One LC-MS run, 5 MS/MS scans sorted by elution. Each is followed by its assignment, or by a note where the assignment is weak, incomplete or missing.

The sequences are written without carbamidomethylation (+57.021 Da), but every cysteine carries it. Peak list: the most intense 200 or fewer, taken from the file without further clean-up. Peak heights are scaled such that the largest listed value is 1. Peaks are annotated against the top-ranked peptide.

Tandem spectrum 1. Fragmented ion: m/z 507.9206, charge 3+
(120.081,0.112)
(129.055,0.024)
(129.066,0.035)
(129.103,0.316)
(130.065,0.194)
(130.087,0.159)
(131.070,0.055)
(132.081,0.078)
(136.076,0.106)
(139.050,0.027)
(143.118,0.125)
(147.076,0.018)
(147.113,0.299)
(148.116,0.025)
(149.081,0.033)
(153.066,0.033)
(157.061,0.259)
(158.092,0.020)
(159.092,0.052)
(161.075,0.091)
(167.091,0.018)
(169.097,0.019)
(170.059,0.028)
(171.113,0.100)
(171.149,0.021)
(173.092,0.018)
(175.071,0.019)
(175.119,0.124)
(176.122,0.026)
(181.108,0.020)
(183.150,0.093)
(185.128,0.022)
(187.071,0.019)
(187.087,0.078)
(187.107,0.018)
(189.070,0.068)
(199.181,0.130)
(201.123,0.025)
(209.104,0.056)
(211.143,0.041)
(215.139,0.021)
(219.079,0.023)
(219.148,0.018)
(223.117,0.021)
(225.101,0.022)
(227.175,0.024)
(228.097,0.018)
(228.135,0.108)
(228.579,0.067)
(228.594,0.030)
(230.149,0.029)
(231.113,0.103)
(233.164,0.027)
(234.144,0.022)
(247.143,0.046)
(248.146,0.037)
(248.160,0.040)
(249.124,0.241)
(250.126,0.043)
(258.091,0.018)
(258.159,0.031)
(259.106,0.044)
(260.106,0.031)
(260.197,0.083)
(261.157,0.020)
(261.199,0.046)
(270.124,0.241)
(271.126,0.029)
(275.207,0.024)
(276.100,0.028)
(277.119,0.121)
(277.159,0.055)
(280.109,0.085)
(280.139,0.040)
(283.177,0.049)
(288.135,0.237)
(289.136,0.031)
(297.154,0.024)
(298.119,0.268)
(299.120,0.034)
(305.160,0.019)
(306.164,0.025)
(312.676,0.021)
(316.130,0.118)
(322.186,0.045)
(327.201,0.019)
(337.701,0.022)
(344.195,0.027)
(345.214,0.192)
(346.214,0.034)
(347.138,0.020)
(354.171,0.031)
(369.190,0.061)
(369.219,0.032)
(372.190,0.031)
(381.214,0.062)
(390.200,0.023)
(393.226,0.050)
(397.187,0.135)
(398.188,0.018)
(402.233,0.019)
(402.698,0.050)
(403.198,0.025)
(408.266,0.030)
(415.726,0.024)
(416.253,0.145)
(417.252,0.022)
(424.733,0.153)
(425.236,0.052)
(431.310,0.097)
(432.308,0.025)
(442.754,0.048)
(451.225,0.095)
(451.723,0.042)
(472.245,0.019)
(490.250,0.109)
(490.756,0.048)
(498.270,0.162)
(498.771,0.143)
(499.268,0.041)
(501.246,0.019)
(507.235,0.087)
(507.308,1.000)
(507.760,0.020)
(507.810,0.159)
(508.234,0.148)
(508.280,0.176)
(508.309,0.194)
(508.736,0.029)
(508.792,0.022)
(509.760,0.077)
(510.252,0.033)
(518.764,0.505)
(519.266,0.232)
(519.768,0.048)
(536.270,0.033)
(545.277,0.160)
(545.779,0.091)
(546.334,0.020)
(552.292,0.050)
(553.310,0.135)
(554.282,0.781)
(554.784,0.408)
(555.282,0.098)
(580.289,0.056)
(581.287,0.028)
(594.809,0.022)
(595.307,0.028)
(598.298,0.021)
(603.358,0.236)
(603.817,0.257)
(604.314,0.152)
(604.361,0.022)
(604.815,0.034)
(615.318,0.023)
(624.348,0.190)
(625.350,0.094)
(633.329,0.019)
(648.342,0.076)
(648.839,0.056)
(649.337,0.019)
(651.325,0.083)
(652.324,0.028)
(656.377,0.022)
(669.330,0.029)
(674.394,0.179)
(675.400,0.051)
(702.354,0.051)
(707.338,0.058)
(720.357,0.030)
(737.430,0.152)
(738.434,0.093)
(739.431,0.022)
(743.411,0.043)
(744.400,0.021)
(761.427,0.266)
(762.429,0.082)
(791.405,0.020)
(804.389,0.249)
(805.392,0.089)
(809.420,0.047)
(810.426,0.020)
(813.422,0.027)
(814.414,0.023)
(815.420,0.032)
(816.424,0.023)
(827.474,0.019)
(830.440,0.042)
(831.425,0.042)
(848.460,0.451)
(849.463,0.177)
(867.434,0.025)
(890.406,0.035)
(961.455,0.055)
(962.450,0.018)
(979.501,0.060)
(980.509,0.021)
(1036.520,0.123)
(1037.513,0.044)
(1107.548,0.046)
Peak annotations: none made
Candidate sequences: no peptide assigned

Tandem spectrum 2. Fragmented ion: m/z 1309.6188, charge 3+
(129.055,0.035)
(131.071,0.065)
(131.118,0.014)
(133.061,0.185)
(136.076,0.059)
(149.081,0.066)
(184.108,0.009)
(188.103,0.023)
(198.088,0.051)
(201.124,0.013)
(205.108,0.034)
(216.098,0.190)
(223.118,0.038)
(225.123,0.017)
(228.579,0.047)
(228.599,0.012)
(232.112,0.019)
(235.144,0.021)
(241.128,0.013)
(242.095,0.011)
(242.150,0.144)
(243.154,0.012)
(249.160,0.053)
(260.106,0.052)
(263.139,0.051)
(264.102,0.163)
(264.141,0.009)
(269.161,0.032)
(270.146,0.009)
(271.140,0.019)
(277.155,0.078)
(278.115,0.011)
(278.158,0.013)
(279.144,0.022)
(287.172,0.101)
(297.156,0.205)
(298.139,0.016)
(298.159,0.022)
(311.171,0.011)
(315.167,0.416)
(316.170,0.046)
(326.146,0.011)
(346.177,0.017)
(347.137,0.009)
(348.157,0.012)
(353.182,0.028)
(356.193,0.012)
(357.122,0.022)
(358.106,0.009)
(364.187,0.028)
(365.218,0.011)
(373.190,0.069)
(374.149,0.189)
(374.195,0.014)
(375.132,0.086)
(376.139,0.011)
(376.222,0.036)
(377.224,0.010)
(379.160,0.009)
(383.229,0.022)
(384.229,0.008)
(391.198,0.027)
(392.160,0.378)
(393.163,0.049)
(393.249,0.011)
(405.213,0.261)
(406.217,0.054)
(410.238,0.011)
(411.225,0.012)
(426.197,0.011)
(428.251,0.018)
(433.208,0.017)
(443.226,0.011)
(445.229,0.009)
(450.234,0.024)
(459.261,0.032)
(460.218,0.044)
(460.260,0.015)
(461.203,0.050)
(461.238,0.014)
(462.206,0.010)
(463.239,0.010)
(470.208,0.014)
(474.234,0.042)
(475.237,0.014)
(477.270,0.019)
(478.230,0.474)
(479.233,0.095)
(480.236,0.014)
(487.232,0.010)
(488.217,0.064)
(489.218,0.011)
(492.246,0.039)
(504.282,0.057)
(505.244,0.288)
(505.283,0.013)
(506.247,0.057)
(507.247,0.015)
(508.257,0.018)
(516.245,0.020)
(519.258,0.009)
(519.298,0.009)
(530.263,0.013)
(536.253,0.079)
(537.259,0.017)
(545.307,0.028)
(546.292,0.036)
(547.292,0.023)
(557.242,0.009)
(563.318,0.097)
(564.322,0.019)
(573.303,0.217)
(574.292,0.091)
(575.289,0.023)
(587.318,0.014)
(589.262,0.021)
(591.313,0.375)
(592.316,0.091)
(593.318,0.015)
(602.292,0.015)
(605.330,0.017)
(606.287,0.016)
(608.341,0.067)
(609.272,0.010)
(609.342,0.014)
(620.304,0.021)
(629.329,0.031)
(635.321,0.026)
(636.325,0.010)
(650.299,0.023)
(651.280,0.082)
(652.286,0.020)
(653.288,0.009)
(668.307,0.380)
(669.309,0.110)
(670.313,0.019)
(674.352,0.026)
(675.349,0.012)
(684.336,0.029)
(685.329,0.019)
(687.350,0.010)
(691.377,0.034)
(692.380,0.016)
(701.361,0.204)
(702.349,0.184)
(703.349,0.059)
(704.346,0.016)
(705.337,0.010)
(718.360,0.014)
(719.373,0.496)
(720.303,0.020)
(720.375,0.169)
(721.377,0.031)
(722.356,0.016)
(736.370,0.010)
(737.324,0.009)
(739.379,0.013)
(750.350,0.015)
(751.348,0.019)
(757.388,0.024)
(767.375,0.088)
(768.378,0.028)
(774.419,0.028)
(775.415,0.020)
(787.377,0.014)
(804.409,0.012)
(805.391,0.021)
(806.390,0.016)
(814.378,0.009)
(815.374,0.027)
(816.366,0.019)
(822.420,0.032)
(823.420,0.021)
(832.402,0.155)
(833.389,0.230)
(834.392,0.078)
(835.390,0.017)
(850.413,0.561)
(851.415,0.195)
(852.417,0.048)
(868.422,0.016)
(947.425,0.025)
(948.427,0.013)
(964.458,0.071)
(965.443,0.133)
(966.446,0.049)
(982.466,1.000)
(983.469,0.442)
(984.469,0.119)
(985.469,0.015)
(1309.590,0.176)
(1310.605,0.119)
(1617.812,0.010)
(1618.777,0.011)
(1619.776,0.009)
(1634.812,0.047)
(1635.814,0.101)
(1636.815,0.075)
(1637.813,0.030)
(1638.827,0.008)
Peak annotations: none made
Candidate sequences: no confident match

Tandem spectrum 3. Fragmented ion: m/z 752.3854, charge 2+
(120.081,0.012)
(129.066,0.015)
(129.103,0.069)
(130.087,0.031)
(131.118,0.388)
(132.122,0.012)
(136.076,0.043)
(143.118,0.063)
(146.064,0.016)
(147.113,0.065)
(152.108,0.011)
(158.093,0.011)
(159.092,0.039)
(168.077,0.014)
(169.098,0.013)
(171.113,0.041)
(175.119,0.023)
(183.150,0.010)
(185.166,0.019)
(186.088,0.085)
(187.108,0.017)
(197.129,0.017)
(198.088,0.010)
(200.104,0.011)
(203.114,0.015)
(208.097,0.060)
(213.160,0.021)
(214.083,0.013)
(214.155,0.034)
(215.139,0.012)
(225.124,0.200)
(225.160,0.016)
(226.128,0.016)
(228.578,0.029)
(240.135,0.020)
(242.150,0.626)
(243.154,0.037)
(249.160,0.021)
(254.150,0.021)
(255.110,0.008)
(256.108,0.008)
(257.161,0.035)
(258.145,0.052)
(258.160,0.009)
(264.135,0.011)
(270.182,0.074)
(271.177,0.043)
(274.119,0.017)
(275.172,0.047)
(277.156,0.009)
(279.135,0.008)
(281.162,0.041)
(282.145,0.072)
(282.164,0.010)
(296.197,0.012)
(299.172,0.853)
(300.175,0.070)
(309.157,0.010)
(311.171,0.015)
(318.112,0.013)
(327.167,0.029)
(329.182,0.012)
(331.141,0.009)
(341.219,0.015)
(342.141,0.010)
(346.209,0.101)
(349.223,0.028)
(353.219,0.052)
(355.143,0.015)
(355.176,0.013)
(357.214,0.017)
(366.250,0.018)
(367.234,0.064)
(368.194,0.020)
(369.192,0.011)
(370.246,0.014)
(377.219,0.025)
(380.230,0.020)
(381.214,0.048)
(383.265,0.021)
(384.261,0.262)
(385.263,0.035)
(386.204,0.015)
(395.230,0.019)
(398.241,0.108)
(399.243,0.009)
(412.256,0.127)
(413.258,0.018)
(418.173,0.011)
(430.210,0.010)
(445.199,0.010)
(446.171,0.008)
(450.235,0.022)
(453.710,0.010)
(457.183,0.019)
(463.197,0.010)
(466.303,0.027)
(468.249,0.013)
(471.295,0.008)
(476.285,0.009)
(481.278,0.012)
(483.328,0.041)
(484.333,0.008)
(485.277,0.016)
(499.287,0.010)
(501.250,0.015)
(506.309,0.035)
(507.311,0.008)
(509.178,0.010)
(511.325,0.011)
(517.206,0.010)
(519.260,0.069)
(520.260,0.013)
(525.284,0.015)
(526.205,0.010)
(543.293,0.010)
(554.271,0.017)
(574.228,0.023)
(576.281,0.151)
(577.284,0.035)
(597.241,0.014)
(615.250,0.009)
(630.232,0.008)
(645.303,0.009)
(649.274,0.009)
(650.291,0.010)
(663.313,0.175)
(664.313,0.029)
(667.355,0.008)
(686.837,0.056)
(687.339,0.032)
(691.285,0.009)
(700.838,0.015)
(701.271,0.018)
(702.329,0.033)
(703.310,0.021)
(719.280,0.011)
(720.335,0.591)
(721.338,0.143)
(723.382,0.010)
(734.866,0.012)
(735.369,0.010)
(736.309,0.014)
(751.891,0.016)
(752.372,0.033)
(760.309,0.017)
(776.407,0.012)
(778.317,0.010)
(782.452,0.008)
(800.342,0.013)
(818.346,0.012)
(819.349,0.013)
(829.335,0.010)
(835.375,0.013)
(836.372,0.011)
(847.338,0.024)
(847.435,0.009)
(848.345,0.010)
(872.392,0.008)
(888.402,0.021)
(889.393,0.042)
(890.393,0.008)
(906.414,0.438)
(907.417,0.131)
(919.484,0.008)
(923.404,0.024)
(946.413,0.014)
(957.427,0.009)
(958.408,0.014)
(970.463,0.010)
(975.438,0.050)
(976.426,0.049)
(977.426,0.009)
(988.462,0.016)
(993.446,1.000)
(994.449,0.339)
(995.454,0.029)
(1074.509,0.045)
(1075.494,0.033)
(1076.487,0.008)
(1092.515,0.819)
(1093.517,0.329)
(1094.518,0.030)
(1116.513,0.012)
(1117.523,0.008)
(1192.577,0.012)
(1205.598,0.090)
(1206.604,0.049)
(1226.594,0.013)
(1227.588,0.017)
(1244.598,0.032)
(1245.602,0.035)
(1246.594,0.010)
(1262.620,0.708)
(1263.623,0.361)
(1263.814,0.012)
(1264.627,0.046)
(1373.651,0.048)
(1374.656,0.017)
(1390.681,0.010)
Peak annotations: y1 +K = 147.113, y2 +Q = 275.172, y8 = 906.414, y8++ = 453.710, y11 +EKV = 1262.620, y12 +Q = 1390.681, b2 +LQ = 242.150, b4 +EK = 499.287, y1-H2O = 129.103, y1-NH3 = 130.087, y2-H2O = 257.161, y2-NH3 = 258.145, y3-H2O = 386.204, y8-H2O = 888.402, y8-NH3 = 889.393, y8-NH3++ = 445.199, y9-NH3 = 988.462, y11-NH3 = 1245.602, y12-NH3 = 1373.651, y12-H2O++ = 686.837, b2-NH3 = 225.124, b4-H2O = 481.278, a2 = 214.155, a4 = 471.295, internal-EKV = 357.214, b2-NH3 isotope = 226.128, b2 isotope = 243.154, y12-H2O++ isotope = 687.339, y8-NH3 isotope = 890.393, y8 isotope = 907.417, y11-NH3 isotope = 1246.594, y11 isotope = 1263.623, y11 2nd isotope = 1264.627, y12-NH3 isotope = 1374.656
Candidate sequences:
- LQEKVESAQSEQK (confidence 60%)

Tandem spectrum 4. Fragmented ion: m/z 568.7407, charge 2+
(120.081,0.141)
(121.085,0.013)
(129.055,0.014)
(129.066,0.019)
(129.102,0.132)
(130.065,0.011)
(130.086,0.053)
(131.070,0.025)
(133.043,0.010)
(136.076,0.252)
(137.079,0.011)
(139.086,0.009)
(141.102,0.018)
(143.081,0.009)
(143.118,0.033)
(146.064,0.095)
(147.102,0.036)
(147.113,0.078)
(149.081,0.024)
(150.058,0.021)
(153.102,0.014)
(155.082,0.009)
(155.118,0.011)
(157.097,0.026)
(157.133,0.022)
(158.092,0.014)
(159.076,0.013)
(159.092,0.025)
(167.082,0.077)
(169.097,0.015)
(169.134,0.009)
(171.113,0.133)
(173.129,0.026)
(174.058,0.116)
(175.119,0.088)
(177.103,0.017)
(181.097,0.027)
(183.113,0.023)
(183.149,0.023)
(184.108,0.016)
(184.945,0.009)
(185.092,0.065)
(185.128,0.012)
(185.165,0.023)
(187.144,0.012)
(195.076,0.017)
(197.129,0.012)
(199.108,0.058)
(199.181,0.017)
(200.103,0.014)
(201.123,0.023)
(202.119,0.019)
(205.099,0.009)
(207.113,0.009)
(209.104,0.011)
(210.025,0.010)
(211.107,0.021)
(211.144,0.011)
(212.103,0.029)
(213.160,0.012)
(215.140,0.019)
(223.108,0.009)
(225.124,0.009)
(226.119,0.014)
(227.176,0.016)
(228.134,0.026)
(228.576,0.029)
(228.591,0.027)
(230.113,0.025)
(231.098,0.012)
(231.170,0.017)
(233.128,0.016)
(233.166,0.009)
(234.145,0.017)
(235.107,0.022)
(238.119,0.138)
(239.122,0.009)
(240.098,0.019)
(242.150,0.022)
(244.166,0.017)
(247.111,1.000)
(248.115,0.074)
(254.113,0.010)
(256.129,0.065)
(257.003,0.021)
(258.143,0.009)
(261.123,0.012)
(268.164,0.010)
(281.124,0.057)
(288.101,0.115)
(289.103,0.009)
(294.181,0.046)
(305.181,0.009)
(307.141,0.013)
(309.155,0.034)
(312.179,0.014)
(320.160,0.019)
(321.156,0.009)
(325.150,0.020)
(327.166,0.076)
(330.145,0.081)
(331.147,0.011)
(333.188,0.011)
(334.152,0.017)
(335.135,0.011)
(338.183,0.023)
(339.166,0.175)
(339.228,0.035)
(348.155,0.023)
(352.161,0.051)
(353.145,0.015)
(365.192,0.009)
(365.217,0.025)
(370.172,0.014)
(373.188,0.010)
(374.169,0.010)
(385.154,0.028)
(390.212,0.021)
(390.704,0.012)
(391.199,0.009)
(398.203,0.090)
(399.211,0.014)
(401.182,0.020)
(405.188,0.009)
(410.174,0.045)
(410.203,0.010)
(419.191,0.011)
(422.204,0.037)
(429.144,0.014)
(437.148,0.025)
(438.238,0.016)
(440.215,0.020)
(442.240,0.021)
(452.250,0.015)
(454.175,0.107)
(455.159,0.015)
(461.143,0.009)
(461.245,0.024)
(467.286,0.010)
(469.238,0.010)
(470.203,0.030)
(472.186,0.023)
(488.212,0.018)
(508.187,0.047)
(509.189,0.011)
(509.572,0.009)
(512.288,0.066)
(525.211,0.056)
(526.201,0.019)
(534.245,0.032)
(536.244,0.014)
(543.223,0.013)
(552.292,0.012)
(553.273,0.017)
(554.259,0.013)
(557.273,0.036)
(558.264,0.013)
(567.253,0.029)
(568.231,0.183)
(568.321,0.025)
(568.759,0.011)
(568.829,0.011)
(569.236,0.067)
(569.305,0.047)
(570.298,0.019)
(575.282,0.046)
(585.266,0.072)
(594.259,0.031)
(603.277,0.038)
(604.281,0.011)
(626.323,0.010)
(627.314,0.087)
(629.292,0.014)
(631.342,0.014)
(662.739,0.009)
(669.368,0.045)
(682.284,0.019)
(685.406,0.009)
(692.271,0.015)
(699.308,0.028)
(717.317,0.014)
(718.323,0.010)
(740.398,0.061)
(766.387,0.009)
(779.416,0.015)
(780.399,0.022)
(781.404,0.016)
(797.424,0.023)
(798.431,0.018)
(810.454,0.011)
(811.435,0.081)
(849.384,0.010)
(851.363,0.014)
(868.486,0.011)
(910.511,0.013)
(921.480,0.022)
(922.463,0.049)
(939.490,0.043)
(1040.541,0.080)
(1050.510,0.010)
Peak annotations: none made
Candidate sequences: not identified

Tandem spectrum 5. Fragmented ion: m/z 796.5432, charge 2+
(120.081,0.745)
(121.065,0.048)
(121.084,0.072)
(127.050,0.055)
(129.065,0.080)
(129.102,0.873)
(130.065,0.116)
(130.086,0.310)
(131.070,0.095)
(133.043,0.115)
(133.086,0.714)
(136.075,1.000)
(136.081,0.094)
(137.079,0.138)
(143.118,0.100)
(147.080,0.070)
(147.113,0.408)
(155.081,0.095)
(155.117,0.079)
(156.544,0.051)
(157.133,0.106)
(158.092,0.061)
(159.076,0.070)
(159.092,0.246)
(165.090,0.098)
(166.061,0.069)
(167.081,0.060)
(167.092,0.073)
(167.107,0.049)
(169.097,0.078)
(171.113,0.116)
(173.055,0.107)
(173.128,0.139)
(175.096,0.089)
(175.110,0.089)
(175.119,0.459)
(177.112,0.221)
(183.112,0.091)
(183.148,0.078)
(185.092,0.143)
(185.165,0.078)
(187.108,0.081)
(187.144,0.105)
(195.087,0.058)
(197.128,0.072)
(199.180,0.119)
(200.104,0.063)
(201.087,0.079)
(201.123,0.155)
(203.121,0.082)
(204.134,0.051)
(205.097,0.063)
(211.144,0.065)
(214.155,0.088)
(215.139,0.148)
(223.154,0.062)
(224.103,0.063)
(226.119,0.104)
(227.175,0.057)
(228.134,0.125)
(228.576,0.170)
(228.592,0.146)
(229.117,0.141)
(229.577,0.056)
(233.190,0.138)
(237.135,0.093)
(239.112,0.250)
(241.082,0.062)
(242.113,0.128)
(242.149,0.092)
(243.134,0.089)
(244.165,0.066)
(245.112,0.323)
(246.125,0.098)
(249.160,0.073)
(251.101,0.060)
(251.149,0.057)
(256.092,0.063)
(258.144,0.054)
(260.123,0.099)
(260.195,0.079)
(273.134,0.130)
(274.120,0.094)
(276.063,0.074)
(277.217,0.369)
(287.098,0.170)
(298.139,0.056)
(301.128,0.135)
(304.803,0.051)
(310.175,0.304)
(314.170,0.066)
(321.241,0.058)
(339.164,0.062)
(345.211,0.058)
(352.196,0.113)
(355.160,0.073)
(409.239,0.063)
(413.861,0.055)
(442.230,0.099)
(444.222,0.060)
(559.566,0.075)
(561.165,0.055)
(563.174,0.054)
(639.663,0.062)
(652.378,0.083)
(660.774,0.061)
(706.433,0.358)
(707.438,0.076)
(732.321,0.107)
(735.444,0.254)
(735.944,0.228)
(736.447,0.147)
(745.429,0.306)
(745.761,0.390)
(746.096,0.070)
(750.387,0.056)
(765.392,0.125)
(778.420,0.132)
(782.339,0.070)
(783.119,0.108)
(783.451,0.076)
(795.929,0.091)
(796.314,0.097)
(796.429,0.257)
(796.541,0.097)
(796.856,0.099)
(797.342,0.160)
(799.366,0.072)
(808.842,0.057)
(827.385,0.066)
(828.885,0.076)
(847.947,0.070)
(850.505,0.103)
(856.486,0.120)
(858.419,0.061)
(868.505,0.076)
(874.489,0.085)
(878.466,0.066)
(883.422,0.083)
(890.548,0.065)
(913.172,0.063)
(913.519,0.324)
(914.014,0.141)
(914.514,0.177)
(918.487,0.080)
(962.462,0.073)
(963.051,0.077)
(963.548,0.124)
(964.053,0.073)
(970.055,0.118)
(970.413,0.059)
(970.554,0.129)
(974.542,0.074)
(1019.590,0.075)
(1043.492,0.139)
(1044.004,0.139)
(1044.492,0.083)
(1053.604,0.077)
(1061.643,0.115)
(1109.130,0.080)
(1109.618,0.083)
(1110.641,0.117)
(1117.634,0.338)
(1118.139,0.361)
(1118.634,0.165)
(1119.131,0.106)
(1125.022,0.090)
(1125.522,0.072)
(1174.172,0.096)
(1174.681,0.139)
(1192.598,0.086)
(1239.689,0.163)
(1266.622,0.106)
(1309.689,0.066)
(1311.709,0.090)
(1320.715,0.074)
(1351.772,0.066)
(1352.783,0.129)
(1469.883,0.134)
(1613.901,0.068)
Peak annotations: none made
Candidate sequences: unknown

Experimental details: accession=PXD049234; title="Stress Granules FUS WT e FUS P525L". The sample was sourced from Homo sapiens. The study characterises the protein content of stress granules in a neural human cell model carrying wild-type FUS or the ALS-linked FUS P525L mutant. Stress granules induced by arsenite were immunoprecipitated through GFP-tagged G3BP1, with beads-only controls, in triplicate. Sample conditions: material: stress granule immunoprecipitate; genotype: FUS P525L; treatment: anti-GFP pull-down (GFP-G3BP1); stress: sodium arsenite 0.5 mM. The proteins were cleaved with trypsin. Mass spectrometer Orbitrap Exploris 480, fragmentation HCD.